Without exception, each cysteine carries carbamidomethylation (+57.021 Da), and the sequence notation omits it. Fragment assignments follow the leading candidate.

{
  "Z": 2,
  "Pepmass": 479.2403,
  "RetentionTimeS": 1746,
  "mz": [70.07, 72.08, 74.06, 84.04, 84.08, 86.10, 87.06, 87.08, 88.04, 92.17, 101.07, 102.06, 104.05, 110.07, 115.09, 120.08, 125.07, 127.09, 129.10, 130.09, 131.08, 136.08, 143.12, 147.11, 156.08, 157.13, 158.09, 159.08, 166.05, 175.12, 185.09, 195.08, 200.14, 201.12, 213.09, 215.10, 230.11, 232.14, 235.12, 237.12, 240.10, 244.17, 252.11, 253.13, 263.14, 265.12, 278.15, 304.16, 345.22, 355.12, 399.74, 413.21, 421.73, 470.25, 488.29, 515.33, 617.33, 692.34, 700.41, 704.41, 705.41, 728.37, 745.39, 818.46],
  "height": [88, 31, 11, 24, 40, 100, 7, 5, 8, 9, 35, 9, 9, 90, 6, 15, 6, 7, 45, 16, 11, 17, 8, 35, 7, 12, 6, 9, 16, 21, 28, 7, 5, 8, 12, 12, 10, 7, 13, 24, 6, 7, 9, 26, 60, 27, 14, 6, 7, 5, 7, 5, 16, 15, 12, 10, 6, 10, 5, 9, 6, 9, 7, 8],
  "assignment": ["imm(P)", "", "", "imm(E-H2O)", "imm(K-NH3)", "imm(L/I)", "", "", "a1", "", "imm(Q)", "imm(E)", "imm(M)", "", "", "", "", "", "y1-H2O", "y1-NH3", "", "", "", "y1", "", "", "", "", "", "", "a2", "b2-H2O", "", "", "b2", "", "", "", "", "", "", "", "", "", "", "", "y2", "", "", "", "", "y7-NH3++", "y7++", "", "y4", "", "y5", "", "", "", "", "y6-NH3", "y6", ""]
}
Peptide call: DPQEPIMK
Probability correct: 0.99
Modifications: none
Elemental formula: C41H68N10O14S
Calculated mass: 956.4637 Da
Matched intensity: 47%
Precursor neutral mass: 956.466 Da
Order taken from the database: P5-I6

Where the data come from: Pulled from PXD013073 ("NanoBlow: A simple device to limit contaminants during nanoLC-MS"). Derived from Mus musculus. Experimental condition: material: brain tryptic digest; dose: 100 ng peptide injected. The digest was prepared with trypsin. The instrument in this experiment was Q Exactive; ions were fragmented by HCD.